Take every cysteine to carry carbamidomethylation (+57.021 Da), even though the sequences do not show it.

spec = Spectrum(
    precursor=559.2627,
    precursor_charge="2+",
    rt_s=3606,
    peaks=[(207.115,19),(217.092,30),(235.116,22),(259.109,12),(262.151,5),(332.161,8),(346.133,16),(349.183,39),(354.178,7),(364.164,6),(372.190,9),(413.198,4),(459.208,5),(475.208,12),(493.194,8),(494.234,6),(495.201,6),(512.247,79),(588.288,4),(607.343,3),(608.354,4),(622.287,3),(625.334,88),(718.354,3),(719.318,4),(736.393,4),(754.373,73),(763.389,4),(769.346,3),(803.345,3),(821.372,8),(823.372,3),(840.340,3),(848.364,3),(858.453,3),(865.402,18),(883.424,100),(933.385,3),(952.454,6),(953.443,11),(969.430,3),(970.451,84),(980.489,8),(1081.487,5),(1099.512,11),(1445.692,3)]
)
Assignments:
207.115  a(2)
262.151  y(2)
332.161  y(3)-NH3
349.183  y(3)
459.208  int. SEEL
493.194  b(4)
494.234  y(4)-H2O
512.247  y(4)
625.334  y(5)
754.373  y(6)
769.346  b(6)
865.402  y(7)-H2O
883.424  y(7)
970.451  y(8)
Likeliest peptide: FSEELYSSR
ID confidence: 0.99
Modifications: none
Elemental formula: C49H72N12O18
Monoisotopic mass: 1116.5088 Da
Mass error: +1.9 ppm
Matched intensity: 70%
Bonds covered: 7 of 8
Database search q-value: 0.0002

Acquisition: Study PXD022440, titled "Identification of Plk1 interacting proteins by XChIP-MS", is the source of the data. The material is from Xenopus laevis. Formaldehyde cross-linked nuclei, sonication, immunoprecipitation with anti-Plk1 or pre-immune serum on protein A Sepharose, short SDS-PAGE, in-gel trypsin digestion; nanoRSLC C18 75 cm, 180 min gradient, TripleTOF 4600, DDA top 20 CID. The sample: material: chromatin immunoprecipitate from sperm nuclei replicated in egg extract; extract: formaldehyde cross-linked chromatin immunoprecipitation, in-gel tryptic digest. The protein sample was treated with trypsin for digestion. Mass spectrometer used: TripleTOF 4600.